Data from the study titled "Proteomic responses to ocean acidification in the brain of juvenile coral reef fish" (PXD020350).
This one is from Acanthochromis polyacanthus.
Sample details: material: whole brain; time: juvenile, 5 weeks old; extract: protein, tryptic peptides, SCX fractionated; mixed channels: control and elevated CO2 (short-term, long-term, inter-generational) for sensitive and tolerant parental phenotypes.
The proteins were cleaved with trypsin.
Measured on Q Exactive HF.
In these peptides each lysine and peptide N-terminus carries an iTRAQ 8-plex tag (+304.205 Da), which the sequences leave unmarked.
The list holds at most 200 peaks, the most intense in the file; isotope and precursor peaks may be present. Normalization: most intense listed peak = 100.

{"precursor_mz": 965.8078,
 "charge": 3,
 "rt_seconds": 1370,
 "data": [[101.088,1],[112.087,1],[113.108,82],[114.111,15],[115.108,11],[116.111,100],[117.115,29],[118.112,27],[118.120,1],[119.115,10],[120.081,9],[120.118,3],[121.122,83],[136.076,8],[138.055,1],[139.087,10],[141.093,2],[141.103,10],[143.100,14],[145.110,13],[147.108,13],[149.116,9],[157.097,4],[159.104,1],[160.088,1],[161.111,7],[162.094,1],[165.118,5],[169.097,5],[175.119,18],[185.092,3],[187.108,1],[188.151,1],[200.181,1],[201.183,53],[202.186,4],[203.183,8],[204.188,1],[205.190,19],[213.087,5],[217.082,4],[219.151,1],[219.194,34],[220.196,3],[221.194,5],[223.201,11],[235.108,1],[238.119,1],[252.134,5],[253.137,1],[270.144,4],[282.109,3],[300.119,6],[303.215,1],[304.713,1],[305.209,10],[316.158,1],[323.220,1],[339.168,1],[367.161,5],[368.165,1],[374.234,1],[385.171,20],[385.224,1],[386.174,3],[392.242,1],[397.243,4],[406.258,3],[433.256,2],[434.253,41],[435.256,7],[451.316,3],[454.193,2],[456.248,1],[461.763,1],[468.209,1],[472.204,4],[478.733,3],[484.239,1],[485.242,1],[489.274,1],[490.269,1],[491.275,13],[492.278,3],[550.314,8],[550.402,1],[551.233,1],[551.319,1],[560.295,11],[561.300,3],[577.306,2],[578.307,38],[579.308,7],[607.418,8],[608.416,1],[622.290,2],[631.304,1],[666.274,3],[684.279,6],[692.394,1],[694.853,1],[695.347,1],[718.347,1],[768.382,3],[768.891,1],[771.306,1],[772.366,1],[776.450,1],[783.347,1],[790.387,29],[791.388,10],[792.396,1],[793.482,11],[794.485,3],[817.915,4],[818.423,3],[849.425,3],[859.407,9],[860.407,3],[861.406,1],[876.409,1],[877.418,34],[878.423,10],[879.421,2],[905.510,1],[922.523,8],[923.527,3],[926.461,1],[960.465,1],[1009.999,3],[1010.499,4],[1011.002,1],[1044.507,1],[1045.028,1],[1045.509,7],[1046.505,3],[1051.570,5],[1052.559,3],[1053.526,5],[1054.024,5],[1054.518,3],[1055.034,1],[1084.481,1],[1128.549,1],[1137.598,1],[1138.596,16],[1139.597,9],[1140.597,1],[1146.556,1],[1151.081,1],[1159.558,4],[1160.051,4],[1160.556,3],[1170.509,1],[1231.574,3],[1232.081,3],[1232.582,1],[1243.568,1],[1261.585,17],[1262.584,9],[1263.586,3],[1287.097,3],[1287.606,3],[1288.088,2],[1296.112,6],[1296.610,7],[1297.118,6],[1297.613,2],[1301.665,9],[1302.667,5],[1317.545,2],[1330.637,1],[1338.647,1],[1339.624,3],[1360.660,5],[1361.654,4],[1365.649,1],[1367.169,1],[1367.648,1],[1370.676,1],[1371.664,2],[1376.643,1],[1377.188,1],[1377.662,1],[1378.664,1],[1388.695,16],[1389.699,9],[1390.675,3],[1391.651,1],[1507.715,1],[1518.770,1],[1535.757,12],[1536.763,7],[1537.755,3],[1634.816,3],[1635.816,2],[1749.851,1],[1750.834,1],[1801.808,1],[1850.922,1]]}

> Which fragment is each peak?
175.119 -> y1+, 607.418 -> y2+, 793.482 -> y4+, 397.243 -> y4++, 922.523 -> y5+, 461.763 -> y5++, 1051.570 -> y6+, 1138.596 -> y7+, 1301.665 -> y8+, 1388.695 -> y9+, 694.853 -> y9++, 1535.757 -> y10+, 768.382 -> y10++, 1634.816 -> y11+, 817.915 -> y11++, 1749.851 -> y12+, 1850.922 -> y13+, 1009.999 -> y15++, 1053.526 -> y16++, 1159.558 -> y18++, 1231.574 -> y20++, 434.253 -> b1+, 491.275 -> b2+, 578.307 -> b3+, 790.387 -> b5+, 877.418 -> b6+, 1045.509 -> b8+, 1146.556 -> b9+, 1261.585 -> b10+, 1360.660 -> b11+, 1507.715 -> b12+, 776.450 -> y4-NH3+, 1370.676 -> y9-H2O+, 1371.664 -> y9-NH3+, 1044.507 -> y16-H2O++, 560.295 -> b3-H2O+, 772.366 -> b5-H2O+, 859.407 -> b6-H2O+, 1128.549 -> b9-H2O+, 1243.568 -> b10-H2O+, 406.258 -> a1+, 550.314 -> a3+, 849.425 -> a6+, 141.103 -> int(PA-CO), 157.097 -> int(SP-CO), 169.097 -> int(PA), 185.092 -> int(SP), 213.087 -> int(PD), 217.082 -> int(TD), 235.108 -> int(FS), 252.134 -> int(PAT-H2O), 270.144 -> int(PAT), 282.109 -> int(SPD-H2O), 300.119 -> int(SPD), 385.171 -> int(PATD), 468.209 -> int(PDSPA), 484.239 -> int(PATDV), 631.304 -> int(PATDVF), 112.087 -> Imm-R-NH3, 136.076 -> Imm-Y, 305.209 -> whole tag, 113.108 -> reporter ion, 114.111 -> reporter ion, 115.108 -> reporter ion, 116.111 -> reporter ion, 117.115 -> reporter ion, 118.112 -> reporter ion, 118.120 -> reporter ion, 119.115 -> reporter ion, 120.118 -> reporter ion, 121.122 -> reporter ion, 253.137 -> int(PAT-H2O) iso1, 386.174 -> int(PATD) iso1, 435.256 -> b1+ iso1, 492.278 -> b2+ iso1, 551.319 -> a3+ iso1, 561.300 -> b3-H2O+ iso1, 579.308 -> b3+ iso1, 768.891 -> y10++ iso1, 791.388 -> b5+ iso1, 792.396 -> b5+ iso2, 794.485 -> y4+ iso1, 818.423 -> y11++ iso1, 860.407 -> b6-H2O+ iso1, 861.406 -> b6-H2O+ iso2, 878.423 -> b6+ iso1, 879.421 -> b6+ iso2, 923.527 -> y5+ iso1, 1010.499 -> y15++ iso1, 1011.002 -> y15++ iso2, 1046.505 -> b8+ iso1, 1054.024 -> y16++ iso1, 1054.518 -> y16++ iso2, 1139.597 -> y7+ iso1, 1140.597 -> y7+ iso2, 1160.051 -> y18++ iso1, 1160.556 -> y18++ iso2, 1232.081 -> y20++ iso1, 1232.582 -> y20++ iso2, 1262.584 -> b10+ iso1, 1263.586 -> b10+ iso2, 1302.667 -> y8+ iso1, 1361.654 -> b11+ iso1, 1389.699 -> y9+ iso1, 1536.763 -> y10+ iso1, 1537.755 -> y10+ iso2, 1635.816 -> y11+ iso1

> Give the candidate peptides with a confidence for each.
EGSPDSPATDVFSYSEEGEKR
How sure: secure, 99%

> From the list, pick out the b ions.
b1, b2, b3, b5, b6, b8, b9, b10, b11 and b12.

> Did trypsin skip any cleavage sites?
1, C-terminal to K20.

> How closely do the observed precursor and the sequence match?
Taking 965.8083 as the calculated m/z, the error equals -0.5 ppm.